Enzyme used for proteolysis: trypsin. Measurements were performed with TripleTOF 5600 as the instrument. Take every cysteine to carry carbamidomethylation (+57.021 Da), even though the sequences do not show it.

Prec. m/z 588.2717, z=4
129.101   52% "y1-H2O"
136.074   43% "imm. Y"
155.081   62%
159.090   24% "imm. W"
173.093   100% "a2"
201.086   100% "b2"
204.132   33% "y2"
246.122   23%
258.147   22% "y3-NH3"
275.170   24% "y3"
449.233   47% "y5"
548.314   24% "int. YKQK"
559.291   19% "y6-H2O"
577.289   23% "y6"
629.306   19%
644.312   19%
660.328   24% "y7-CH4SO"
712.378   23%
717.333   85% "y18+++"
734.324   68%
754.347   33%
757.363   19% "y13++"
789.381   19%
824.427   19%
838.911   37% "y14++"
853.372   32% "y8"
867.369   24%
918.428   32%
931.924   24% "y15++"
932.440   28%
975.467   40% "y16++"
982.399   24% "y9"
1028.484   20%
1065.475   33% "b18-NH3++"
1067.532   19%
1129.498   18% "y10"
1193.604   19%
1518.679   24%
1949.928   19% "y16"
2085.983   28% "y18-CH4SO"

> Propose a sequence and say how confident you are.
* AEAESWYKQKFEEM(+15.99)QSSAGK [0.99]

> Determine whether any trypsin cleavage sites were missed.
The peptide has 2, after K8 and K10.

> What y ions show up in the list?
y2, y3, y5, y6, y8, y9, y10, y13, y14, y15, y16 and y18.